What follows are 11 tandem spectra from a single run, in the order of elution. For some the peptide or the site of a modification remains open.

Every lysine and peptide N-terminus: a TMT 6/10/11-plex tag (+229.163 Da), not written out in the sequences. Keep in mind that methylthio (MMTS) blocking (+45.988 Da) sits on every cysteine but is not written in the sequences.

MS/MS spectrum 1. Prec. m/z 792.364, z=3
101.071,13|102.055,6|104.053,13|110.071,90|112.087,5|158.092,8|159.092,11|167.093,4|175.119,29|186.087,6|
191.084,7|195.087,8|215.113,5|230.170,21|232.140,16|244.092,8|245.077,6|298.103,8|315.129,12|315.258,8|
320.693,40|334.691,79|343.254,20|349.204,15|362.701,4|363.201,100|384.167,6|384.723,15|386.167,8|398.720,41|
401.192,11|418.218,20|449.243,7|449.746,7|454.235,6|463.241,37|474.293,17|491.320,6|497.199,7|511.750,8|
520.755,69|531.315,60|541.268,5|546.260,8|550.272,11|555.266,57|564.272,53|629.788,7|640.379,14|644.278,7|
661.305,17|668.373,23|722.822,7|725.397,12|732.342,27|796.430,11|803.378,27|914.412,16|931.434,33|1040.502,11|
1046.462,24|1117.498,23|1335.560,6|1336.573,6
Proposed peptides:
  LMGHGAEDSMADQAANEWGR [99%]
Order taken from the database: N16-E17
What each peak is: [(101.071, "Imm-Q"), (102.055, "Imm-E"), (104.053, "Imm-M"), (110.071, "Imm-H"), (112.087, "Imm-R-NH3"), (158.092, "y1-NH3"), (159.092, "Imm-W"), (167.093, "internal GH-CO"), (175.119, "y1"), (186.087, "internal AN"), (195.087, "internal GH"), (215.113, "y2-NH3"), (230.170, "tag ion"), (232.140, "y2"), (244.092, "internal DQ"), (245.077, "internal ED"), (315.129, "internal ADQ"), (315.258, "a1"), (334.691, "b4++"), (343.254, "b1"), (363.201, "b5++"), (386.167, "internal ADQA"), (398.720, "b6++"), (401.192, "y3-NH3"), (418.218, "y3"), (454.235, "b7-H2O++"), (463.241, "b7++"), (474.293, "b2"), (511.750, "b8-H2O++"), (520.755, "b8++"), (531.315, "b3"), (555.266, "b9-H2O++"), (564.272, "b9++"), (629.788, "b10++"), (640.379, "a4"), (644.278, "y5-NH3"), (661.305, "y5"), (668.373, "b4"), (722.822, "b12++"), (725.397, "b5"), (732.342, "y6"), (796.430, "b6"), (803.378, "y7"), (914.412, "y8-NH3"), (931.434, "y8"), (1040.502, "b8"), (1046.462, "y9"), (1117.498, "y10")]

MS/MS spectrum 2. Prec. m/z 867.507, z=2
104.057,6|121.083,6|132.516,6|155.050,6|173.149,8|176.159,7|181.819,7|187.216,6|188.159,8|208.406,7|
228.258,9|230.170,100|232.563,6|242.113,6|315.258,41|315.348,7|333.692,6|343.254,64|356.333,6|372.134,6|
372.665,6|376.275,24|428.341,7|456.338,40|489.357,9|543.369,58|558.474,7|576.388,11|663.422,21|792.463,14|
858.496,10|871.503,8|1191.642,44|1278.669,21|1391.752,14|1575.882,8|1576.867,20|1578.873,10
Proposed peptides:
  LLSPGSSAESSLK [99%]
From protein: Protein phosphatase 1 regulatory subunit 3A (PPP1R3A, Q00756)
Location: 375-387
Organism: Oryctolagus cuniculus
Order taken from the database: P4-S7
What each peak is: [(230.170, "tag ion"), (242.113, "internal SPG"), (315.258, "a1"), (343.254, "b1"), (376.275, "y1"), (428.341, "a2"), (456.338, "b2"), (489.357, "y2"), (543.369, "b3"), (576.388, "y3"), (663.422, "y4"), (792.463, "y5"), (858.496, "precursor-H2O++"), (871.503, "b7"), (1191.642, "y10"), (1278.669, "y11"), (1391.752, "y12")]

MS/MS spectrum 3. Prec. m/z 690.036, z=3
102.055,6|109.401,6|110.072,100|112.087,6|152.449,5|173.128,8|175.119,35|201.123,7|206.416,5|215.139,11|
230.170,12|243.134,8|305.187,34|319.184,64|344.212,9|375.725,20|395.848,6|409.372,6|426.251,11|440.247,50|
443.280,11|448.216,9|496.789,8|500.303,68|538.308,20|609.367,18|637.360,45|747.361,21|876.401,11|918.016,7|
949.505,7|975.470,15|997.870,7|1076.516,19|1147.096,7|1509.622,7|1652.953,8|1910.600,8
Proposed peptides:
  NVGHLEITVEGIEASDR [99%]
From protein: Protein phosphatase 1 regulatory subunit 3A (PPP1R3A, Q00756)
Location: 540-556
Organism: Oryctolagus cuniculus
Order taken from the database: G11-E13, A14-D16
What each peak is: [(102.055, "Imm-E"), (110.072, "Imm-H"), (112.087, "Imm-R-NH3"), (173.128, "internal TV-CO"), (175.119, "y1"), (201.123, "internal TV"), (215.139, "internal IT"), (230.170, "tag ion"), (243.134, "internal LE"), (319.184, "b4++"), (344.212, "b1"), (375.725, "b5++"), (426.251, "b2-NH3"), (440.247, "b6++"), (443.280, "b2"), (448.216, "y4"), (496.789, "b7++"), (500.303, "b3"), (538.308, "b8-H2O++"), (609.367, "a4"), (637.360, "b4"), (747.361, "y7"), (876.401, "y8"), (975.470, "y9"), (1076.516, "y10")]

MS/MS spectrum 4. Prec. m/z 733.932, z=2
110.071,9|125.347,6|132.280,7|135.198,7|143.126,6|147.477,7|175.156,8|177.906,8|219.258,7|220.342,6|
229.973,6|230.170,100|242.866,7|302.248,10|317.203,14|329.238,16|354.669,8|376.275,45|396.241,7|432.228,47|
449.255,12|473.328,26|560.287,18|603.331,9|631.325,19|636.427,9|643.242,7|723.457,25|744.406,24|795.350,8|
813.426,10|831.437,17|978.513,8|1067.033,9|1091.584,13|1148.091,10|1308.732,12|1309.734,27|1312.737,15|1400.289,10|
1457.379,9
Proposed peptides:
  SDQALSFLK [99%]
Order taken from the database: none
What each peak is: [(230.170, "tag ion"), (317.203, "b1"), (376.275, "y1"), (432.228, "b2"), (560.287, "b3"), (603.331, "a4"), (631.325, "b4"), (636.427, "y3"), (723.457, "y4"), (744.406, "b5"), (813.426, "b6-H2O"), (831.437, "b6"), (978.513, "b7"), (1091.584, "b8")]

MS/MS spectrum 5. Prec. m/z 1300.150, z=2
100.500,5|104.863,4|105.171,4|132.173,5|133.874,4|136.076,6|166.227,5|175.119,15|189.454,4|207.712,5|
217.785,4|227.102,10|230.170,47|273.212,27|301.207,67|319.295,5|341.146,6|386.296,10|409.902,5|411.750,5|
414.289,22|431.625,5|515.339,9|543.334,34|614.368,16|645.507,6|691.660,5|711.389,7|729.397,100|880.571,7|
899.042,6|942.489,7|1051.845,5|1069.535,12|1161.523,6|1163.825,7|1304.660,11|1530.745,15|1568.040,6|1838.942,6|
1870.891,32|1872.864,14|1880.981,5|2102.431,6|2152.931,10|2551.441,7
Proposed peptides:
  ALEADPENPEFNTGYAITVYR [90%]
Order taken from the database: P6-N8, P9-E10, F11-T13, G14-Y20
What each peak is: [(136.076, "Imm-Y"), (175.119, "y1"), (227.102, "internal PE"), (230.170, "tag ion"), (273.212, "a1"), (301.207, "b1"), (341.146, "internal PEN"), (386.296, "a2"), (414.289, "b2"), (515.339, "a3"), (543.334, "b3"), (614.368, "b4"), (711.389, "b5-H2O"), (729.397, "b5"), (942.489, "y8"), (1069.535, "b8"), (1304.660, "y11"), (1530.745, "y13"), (1870.891, "y16")]

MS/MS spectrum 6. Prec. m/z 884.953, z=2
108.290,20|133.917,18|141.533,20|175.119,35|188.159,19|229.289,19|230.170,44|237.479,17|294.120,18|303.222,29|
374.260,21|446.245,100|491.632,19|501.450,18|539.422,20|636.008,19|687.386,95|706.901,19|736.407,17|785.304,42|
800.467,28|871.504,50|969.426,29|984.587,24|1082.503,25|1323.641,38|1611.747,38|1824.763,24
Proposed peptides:
  TDIQIALPSGCYGR [90%]
Order taken from the database: T1-D2, I3-Q4, P8-G13
What each peak is: [(175.119, "y1"), (230.170, "tag ion"), (303.222, "a1"), (446.245, "b2"), (687.386, "b4"), (785.304, "y7"), (800.467, "b5"), (871.504, "b6"), (969.426, "y9"), (984.587, "b7"), (1082.503, "y10"), (1323.641, "y12")]

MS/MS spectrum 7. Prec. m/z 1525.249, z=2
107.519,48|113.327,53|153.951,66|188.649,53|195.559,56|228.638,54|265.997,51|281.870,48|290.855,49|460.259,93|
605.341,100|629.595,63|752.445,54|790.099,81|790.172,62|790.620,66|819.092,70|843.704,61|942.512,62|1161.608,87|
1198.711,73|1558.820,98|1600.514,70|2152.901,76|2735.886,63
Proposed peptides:
  TEPM(ox)AWNETADLGLDIGAQGEPLGYR [60%]
What each peak is: [(460.259, "b2"), (605.341, "y5"), (1558.820, "y15")]

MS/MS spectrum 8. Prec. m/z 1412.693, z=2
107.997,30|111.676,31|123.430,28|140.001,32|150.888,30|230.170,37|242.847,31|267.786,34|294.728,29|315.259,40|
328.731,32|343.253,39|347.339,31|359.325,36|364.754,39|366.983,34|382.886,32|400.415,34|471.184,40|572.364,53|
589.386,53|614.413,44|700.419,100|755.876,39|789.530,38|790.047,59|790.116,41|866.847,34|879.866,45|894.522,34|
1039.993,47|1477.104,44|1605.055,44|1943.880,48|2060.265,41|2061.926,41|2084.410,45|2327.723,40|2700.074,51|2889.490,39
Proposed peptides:
  LQTQPPSLPGQPPM(ox)YSGTIDCFR [60%]
What each peak is: [(230.170, "tag ion"), (315.259, "a1"), (343.253, "b1"), (471.184, "y3"), (572.364, "b3"), (700.419, "b4"), (894.522, "b6")]

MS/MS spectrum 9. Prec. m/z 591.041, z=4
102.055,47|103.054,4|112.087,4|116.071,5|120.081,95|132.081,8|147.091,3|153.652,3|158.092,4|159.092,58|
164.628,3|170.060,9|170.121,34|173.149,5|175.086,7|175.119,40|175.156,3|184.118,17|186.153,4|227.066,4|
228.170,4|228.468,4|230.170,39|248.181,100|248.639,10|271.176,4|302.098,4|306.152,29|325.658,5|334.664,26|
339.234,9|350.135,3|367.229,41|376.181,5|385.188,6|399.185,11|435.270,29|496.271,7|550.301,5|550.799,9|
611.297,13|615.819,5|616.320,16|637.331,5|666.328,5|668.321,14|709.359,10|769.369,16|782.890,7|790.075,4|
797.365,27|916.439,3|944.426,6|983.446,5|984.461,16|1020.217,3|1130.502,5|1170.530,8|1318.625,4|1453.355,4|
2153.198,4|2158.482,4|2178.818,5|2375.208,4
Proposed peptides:
  M(ox)VLSYQPEELEWDSPHR [90%]
From protein: PHD finger protein 19 (PHF19, G1SPE5)
Location: 206-222
Organism: Oryctolagus cuniculus
Order taken from the database: M1-E11, S14-H16
What each peak is: [(102.055, "Imm-E"), (112.087, "Imm-R-NH3"), (158.092, "y1-NH3"), (159.092, "Imm-W"), (175.119, "y1"), (248.639, "y4++"), (306.152, "y5++"), (399.185, "y6++"), (496.271, "y4"), (611.297, "y5"), (797.365, "y6"), (984.461, "y16-NH3++")]

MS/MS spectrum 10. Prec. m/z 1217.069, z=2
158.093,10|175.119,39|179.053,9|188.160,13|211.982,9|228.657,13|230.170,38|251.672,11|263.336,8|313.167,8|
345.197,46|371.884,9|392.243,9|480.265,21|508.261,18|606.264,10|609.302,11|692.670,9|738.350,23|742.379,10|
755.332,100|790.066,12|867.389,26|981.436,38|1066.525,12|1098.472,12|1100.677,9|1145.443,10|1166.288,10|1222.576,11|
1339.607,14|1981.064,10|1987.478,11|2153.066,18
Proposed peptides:
  DYTEENLQLVEDGFCNLR [99%]
From protein: C-1-tetrahydrofolate synthase, cytoplasmic (MTHFD1, G1T1U7)
Location: 722-739
Organism: Oryctolagus cuniculus
Order taken from the database: V10-D12, G13-L17
What each peak is: [(158.093, "y1-NH3"), (175.119, "y1"), (230.170, "tag ion"), (345.197, "b1"), (480.265, "a2"), (508.261, "b2"), (609.302, "b3"), (738.350, "b4"), (755.332, "y6"), (867.389, "b5"), (981.436, "b6"), (1098.472, "y9"), (1222.576, "b8"), (1339.607, "y11")]

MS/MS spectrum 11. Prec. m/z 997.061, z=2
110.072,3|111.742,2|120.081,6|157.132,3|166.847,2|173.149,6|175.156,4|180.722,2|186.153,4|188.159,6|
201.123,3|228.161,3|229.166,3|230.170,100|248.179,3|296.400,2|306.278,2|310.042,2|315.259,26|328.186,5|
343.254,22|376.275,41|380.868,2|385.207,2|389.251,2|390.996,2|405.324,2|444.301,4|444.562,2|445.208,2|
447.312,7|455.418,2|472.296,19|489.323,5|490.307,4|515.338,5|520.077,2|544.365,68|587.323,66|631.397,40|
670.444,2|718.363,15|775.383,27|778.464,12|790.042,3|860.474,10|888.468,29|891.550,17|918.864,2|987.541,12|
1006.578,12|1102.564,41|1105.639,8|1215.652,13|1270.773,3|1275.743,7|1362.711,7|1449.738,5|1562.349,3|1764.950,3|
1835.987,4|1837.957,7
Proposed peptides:
  LEDMGLVDLFSPAK [99%]
From protein: Antithrombin-III (SERPINC1, G1SIK0)
Location: 368-381
Organism: Oryctolagus cuniculus
Order taken from the database: none
What each peak is: [(120.081, "Imm-F"), (230.170, "tag ion"), (315.259, "a1"), (328.186, "internal LVD"), (343.254, "b1"), (376.275, "y1"), (385.207, "internal GLVD"), (444.301, "a2"), (447.312, "y2"), (472.296, "b2"), (544.365, "y3"), (587.323, "b3"), (631.397, "y4"), (718.363, "b4"), (775.383, "b5"), (778.464, "y5"), (860.474, "a6"), (888.468, "b6"), (891.550, "y6"), (987.541, "b7"), (1006.578, "y7"), (1102.564, "b8"), (1105.639, "y8"), (1215.652, "b9"), (1275.743, "y10"), (1362.711, "b10"), (1449.738, "b11")]

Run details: The sample under study is from Oryctolagus cuniculus. LV myocardium lysed in SDC/urea, TCEP/MMTS, acetone precipitation, Lys-C/trypsin digestion, TMT 10-plex labelling and pooling, high-pH reversed-phase fractionation, microflow (HALO C18, 1 mm) or nanoflow LC on Q Exactive Plus, positive mode MS2. Sample details: strain: New Zealand White; material: left ventricular myocardium; tmt channels: daunorubicin-treated and saline control, 3 animals each. For digestion, trypsin was used. Which fragmentation method? HCD.